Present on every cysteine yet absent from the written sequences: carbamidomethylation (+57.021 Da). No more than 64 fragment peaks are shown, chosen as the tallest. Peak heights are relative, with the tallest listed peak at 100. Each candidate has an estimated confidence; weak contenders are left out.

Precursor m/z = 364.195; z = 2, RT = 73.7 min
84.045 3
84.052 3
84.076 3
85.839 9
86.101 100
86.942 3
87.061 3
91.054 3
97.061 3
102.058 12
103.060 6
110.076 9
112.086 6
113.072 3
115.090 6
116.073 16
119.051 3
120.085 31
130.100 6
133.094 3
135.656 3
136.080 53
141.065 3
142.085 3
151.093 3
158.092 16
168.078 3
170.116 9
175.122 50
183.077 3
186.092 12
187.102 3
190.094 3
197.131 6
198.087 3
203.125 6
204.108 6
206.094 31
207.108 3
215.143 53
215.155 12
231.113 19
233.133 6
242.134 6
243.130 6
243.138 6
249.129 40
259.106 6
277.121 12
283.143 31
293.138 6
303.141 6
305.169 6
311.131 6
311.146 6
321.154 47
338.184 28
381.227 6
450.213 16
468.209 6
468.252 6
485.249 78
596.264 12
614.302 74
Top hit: no confident match
Observed mass: 726.375 Da

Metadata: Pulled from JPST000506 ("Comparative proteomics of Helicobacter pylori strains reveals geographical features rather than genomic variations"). The sample: organism: Helicobacter pylori. Protease: trypsin.